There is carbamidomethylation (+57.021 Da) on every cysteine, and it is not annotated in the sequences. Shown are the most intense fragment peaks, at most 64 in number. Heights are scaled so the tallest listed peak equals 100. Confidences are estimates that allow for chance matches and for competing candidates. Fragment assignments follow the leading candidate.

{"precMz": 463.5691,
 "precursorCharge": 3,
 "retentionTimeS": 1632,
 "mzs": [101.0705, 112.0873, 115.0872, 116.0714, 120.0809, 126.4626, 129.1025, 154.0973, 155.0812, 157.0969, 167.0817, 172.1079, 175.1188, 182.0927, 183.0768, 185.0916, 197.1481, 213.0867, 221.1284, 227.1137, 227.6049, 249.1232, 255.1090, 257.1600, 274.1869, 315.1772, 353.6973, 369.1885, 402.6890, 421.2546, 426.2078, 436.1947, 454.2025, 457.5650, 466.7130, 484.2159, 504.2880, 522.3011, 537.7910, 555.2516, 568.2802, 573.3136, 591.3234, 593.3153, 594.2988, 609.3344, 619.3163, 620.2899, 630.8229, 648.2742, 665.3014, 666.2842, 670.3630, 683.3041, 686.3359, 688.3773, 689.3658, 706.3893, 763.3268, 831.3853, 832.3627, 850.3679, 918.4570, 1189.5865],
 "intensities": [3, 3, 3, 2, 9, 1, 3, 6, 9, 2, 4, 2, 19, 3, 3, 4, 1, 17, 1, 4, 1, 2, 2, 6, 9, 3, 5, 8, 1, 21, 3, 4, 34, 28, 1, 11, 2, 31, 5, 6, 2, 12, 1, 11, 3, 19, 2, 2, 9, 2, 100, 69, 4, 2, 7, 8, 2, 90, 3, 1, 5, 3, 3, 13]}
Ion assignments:
  175.12 y1
  274.19 y2
  421.25 y3
  522.30 y4
  609.33 y5
  706.39 y6
  353.70 y6^2
  918.46 y8
  537.79 y9^2
  1189.59 y10
  630.82 y11^2
  568.28 b5
  683.30 b6
  257.16 y2-NH3
  504.29 y4-H2O
  591.32 y5-H2O
  688.38 y6-H2O
  689.37 y6-NH3
  182.09 b2-H2O
  183.08 b2-NH3
  454.20 b4-NH3
  227.11 b4-H2O^2
  227.60 b4-NH3^2
  665.30 b6-H2O
  666.28 b6-NH3
  763.33 b7-NH3
  850.37 b8-NH3
  101.07 a1
  172.11 a2
  457.57 precursor-H2O^3
  157.10 int(PS-CO)
  167.08 int(PS-H2O)
  185.09 int(PS)
  213.09 int(PD)
  221.13 int(TF-CO)
  249.12 int(TF)
  369.19 int(DRP)
  484.22 int(DRPD)
  112.09 immonium R-NH3
  120.08 immonium F
Peptide: QADRPDPSTFVR [99%]
Formula: C59H93N19O20; Precursor mass error: +0.8 ppm; Matched intensity: 85%; Backbone bonds with an ion: 11 of 11; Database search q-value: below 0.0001; Protein: alpha-glucosidase (SMACR_08406, A0A8S8ZKS2); Measured neutral mass: 1387.685 Da; Specificity: one end was not made by the enzyme; Order not shown by the fragments: none

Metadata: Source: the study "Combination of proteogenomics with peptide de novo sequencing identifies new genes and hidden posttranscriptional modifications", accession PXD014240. Sample: Sordaria macrospora. Conditions of this sample: strain: R19027 (wild type); genotype: wild type; genome: PRJNA391581; material: mycelium; time: 7 days; medium: BMM liquid medium; method: trypsin digestion, pH 8. Enzymatic digestion was performed using trypsin.